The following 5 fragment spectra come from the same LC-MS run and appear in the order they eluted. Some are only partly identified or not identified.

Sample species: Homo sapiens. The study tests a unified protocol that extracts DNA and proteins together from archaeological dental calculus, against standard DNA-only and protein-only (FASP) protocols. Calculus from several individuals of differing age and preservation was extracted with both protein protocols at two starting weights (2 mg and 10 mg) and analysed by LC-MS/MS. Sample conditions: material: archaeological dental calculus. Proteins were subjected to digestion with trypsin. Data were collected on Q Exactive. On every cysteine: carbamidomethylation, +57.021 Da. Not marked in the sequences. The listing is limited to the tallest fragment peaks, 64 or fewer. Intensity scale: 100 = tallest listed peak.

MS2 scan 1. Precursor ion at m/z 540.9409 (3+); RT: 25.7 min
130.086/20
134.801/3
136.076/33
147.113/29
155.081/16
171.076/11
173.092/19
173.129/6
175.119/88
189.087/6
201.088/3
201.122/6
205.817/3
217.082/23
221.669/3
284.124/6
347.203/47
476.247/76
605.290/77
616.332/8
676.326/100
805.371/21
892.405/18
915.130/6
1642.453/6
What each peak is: 175.119 = y1, 347.203 = y3, 476.247 = y4, 605.290 = y5, 676.326 = y6, 805.371 = y7, 892.405 = y8, 616.332 = b5, 155.081 = int AT-H2O, 173.092 = int AT, 173.129 = int LS-CO, 189.087 = int SE-CO, 201.088 = int EA, 201.122 = int LS, 217.082 = int SE
Proposed sequence: TKKQ(deam)ELSEAEQ(deam)ATR 80%

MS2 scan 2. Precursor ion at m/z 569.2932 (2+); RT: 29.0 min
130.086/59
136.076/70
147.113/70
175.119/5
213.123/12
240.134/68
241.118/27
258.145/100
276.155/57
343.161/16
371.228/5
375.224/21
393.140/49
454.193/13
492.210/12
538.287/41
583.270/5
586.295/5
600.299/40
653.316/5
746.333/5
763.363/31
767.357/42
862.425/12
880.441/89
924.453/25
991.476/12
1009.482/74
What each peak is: 147.113 = y1, 276.155 = y2, 375.224 = y3, 538.287 = y4, 653.316 = y5, 767.357 = y6, 880.441 = y7, 1009.482 = y8, 258.145 = b2, 371.228 = b3, 600.299 = b5, 763.363 = b6, 862.425 = b7, 991.476 = b8, 130.086 = y1-NH3, 240.134 = b2-H2O, 241.118 = b2-NH3, 583.270 = b5-NH3, 746.333 = b6-NH3, 343.161 = int IND, 393.140 = int NDY, 492.210 = int NDYV, 136.076 = immonium Y
Proposed sequence: KQ(deam)INDYVEK 99%

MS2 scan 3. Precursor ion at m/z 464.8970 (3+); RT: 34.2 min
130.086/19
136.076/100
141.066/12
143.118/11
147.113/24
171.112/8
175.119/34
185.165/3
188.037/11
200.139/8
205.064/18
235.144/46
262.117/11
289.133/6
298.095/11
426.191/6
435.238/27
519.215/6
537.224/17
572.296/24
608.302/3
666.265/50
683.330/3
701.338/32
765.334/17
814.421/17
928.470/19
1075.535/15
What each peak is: 147.113 = y1, 435.238 = y3, 572.296 = y4, 701.338 = y5, 814.421 = y6, 928.470 = y7, 1075.535 = y8, 171.112 = b2, 130.086 = y1-NH3, 143.118 = a2, 426.191 = int HCK
Proposed sequence: LGM(ox)FNIQ(deam)HCKK 99%

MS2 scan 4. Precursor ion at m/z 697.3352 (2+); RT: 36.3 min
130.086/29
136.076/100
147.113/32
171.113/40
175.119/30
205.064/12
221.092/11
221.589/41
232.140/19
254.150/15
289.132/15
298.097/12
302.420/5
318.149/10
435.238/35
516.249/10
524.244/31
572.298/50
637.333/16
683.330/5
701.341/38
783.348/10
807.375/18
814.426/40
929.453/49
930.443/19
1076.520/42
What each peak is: 147.113 = y1, 435.238 = y3, 572.298 = y4, 701.341 = y5, 814.426 = y6, 929.453 = y7, 1076.520 = y8, 171.113 = b2, 318.149 = b3, 130.086 = y1-NH3, 254.150 = b3-CH4SO, 516.249 = b5-CH4SO, 205.064 = int GM(ox), 289.132 = int CK, 298.097 = int HC
Proposed sequence: LGM(ox)FN(deam)IQ(deam)HCKK 99%

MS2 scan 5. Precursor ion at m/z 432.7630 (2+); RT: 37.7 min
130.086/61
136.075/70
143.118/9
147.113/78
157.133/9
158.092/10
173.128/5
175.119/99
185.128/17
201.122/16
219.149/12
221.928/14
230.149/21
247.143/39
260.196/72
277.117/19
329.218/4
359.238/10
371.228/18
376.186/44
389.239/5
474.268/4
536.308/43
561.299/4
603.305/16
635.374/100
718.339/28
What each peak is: 147.113 = y1, 260.196 = y2, 389.239 = y3, 536.308 = y4, 635.374 = y5, 230.149 = b2, 329.218 = b3, 130.086 = y1-NH3, 371.228 = y3-H2O, 219.149 = int VF-CO, 247.143 = int VF, 277.117 = int FQ(deam), 376.186 = int VFQ(deam)
Proposed sequence: TKVFQ(deam)LK 99%